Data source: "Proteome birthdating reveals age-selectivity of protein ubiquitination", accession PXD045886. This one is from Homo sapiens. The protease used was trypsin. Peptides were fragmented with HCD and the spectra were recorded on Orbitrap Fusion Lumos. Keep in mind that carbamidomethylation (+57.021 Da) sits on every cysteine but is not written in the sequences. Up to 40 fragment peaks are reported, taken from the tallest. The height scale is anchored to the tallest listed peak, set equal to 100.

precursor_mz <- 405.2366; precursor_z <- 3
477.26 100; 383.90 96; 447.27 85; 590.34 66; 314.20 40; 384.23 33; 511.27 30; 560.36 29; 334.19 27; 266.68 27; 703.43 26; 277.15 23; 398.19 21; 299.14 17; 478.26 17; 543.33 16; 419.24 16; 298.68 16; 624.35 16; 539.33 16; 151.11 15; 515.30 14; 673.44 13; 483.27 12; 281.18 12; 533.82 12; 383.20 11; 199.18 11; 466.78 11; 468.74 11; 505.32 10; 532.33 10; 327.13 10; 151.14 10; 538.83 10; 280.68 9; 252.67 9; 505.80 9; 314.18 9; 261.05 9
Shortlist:
  M[Oxidation]IHILLYYK[Label:2H(4)] (almost certain, 98%)
Elemental formula: C59H88[2H]4N12O13S
Theoretical neutral mass: 1212.6879 Da
Share of listed intensity explained: 61%
Cleavages seen: 6 of 8
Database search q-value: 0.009
Taxon: Homo sapiens
Peaks accounted for: y3 (477.26), precursor-CH4SO^3 (383.90), b4-CH4SO (447.27), y4 (590.34), y2 (314.20), b4 (511.27), b5-CH4SO (560.36), b3-CH4SO (334.19), y5 (703.43), b3 (398.19), b5 (624.35), b6-CH4SO (673.44), a4 (483.27), y1 (151.14)